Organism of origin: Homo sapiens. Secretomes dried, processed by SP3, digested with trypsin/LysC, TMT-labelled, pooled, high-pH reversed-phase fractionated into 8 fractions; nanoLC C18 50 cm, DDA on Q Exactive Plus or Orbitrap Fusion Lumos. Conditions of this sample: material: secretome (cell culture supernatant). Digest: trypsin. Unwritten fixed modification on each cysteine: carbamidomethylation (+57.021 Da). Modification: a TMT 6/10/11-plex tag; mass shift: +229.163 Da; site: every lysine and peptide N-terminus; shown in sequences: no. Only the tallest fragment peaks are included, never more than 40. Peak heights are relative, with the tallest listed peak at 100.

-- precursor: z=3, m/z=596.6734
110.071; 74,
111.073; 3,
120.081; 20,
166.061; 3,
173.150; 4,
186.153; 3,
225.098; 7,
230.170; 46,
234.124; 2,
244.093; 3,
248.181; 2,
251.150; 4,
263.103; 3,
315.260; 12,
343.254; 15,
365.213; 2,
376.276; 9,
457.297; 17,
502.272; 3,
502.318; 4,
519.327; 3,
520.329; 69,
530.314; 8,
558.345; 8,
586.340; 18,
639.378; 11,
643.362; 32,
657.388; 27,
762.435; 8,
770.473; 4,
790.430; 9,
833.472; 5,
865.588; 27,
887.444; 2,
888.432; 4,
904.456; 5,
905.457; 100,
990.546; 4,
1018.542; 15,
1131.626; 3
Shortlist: {"INEGFDLLHSGK": "99%"}
PTMs: only the fixed ones; Bonds covered: 10 of 11
Marked peaks:
376.276 → y1
520.329 → y3
657.388 → y4
770.473 → y5
343.254 → b1
457.297 → b2
586.340 → b3
643.362 → b4
790.430 → b5
905.457 → b6
1018.542 → b7
1131.626 → b8
502.318 → y3-H2O
639.378 → y4-H2O
887.444 → b6-H2O
888.432 → b6-NH3
315.260 → a1
558.345 → a3
762.435 → a5
990.546 → a7
225.098 → internal HS
244.093 → internal NE
251.150 → internal LH
263.103 → internal FD
110.071 → imm. H
120.081 → imm. F
230.170 → whole tag
111.073 → imm. H isotope